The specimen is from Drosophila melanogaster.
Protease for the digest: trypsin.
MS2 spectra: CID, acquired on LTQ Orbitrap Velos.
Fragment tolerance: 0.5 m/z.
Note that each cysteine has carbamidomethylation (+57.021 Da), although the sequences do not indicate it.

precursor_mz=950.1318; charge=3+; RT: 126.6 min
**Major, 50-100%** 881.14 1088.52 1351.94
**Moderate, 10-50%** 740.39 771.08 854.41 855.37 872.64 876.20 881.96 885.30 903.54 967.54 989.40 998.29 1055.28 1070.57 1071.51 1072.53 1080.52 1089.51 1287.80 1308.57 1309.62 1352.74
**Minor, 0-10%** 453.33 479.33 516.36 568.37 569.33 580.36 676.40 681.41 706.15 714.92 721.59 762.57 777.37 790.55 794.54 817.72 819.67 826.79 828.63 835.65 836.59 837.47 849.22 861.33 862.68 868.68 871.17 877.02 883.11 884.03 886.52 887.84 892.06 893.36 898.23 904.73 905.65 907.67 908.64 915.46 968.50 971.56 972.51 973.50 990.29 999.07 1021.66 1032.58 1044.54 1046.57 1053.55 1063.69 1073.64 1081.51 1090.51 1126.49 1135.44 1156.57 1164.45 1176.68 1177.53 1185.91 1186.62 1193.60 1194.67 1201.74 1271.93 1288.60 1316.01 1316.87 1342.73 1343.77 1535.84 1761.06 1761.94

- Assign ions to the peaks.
  y16++ 881.14
b9 1088.52
b24++ 1351.94
y8 854.41
b9 iso1 1089.51
b9-NH3 1071.51
b17++ 998.29
y9 967.54
y12 1308.57
b15-H2O++ 876.20
b22++ 1287.80
y10 1080.52
b15++ 885.30
b9-H2O 1070.57
y7 740.39
y8 iso1 855.37
b8 989.40
b18++ 1055.28
y12 iso1 1309.62
b13++ 771.08
b9-NH3 iso1 1072.53
b8-NH3 972.51
y21++ or b20++ 1185.91
y9 iso1 968.50
y11 1193.60
b8 iso1 990.29
y10 iso1 1081.51
y6 580.36
y16 1761.06
y11 iso1 1194.67
y14 1535.84
b8-NH3 iso1 973.50
b14++ 828.63
y16 iso1 1761.94

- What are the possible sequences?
  1. QHVNSFFEVPQNIDLLLNCTGM[Oxidation]GAK: confident, 99%